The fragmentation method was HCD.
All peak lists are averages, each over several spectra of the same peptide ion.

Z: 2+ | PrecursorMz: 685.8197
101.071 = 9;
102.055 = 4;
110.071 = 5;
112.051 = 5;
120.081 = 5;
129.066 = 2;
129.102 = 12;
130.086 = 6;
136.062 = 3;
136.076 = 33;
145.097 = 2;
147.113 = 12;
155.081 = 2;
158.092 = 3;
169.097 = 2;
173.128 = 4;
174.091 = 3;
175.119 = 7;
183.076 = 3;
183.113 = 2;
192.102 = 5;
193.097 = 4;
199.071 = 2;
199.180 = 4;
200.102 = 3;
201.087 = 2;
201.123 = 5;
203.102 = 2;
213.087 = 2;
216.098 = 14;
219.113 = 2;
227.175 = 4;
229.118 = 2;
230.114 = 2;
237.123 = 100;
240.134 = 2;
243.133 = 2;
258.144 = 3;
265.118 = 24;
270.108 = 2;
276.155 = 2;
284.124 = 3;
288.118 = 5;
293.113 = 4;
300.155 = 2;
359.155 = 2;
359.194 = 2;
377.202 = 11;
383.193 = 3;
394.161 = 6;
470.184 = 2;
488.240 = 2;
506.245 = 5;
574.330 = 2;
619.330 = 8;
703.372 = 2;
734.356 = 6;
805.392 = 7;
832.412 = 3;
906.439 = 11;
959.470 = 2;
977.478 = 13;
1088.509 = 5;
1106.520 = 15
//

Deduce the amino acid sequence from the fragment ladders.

The precursor's neutral mass is 1369.625 Da, given m/z 685.8197 and charge 2+.

Take water plus a proton (19.018) as the start and read the y series from the C-terminus:
y1 147.113: +128.095 = K
y2 276.155: +129.042 = E
y3 377.202: +101.047 = T
y4 506.245: +129.043 = E
y5 619.330: +113.085 = L/I
y6 734.356: +115.026 = D
y7 805.392: +71.036 = A
y8 906.439: +101.047 = T
y9 977.478: +71.039 = A
y10 1106.520: +129.042 = E
End of the y ladder to MH+: 264.11 = a gap that fits T + Y (order open)

Beginning at a proton (1.007), read the b ions from the N-terminus:
b2 265.118: +264.111 = a gap that fits T + Y (order open)
b3 394.161: +129.043 = E

Partial sequence: <gap 264.111>EATADLETEK. Each L may be isoleucine.

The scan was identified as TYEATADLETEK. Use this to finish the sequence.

264.111: TY, 264.111 by calculation
Calculated mass 1369.625 Da; observed 1369.625 Da.

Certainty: very strong, 99%
What each peak is: immonium E (102.055); y1-18 (129.102); y1-17 (130.086); immonium Y (136.076); y1 (147.113); internal EA-18 (183.076); internal EA (201.087); internal DL-28 (201.123); internal DL (229.118); a2 (237.123); internal LE (243.133); y2-18 (258.144); b2 (265.118); internal TAD-18 (270.108); y2 (276.155); internal TAD (288.118); internal YE (293.113); internal ADL (300.155); internal ATAD (359.155); y3-18 (359.194); y3 (377.202); b3 (394.161); y4-18 (488.240); y4 (506.245); y5 (619.330); y6 (734.356); y7 (805.392); y8 (906.439); y9-18 (959.470); y9 (977.478); y10-18 (1088.509); y10 (1106.520)